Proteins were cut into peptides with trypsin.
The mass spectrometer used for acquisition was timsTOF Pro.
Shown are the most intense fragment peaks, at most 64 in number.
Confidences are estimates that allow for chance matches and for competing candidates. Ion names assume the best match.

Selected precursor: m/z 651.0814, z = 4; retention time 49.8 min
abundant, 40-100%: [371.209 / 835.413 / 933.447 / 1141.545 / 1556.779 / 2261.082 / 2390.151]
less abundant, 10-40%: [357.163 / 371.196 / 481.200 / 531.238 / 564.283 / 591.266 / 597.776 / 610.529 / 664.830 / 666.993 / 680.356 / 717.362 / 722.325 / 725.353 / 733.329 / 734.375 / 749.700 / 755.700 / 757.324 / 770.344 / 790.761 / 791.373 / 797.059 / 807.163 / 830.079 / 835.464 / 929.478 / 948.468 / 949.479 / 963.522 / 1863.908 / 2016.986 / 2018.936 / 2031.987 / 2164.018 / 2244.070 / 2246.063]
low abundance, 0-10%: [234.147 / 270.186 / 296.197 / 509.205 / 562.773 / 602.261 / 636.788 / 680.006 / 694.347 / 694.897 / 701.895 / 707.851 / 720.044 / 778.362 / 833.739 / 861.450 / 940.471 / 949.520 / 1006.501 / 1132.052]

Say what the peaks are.
234.147 y2, 270.186 b3, 357.163 int. GAPM, 371.209 y3, 531.238 y4, 733.329 y6, 797.059 y21^3, 830.079 y22^3, 933.447 y8, 948.468 y16^2, 1141.545 y10, 2164.018 y18, 2244.070 y19-NH3, 2261.082 y19

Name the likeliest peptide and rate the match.
IVGAPMHDLLLWNHATVTTC[Carbamidomethyl]HSK
Match probability: 0.99
Next best: none in contention

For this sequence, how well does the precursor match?
The calculated m/z is 651.0821, so the error is -1.0 ppm.

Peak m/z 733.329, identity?
The ion at m/z 733.329 is y6, corresponding to the last 6 residues (TTCHSK), charge 1+.

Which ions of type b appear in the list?
b3.

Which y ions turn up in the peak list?
y2, y3, y4, y6, y8, y10, y16, y18, y19, y21 and y22.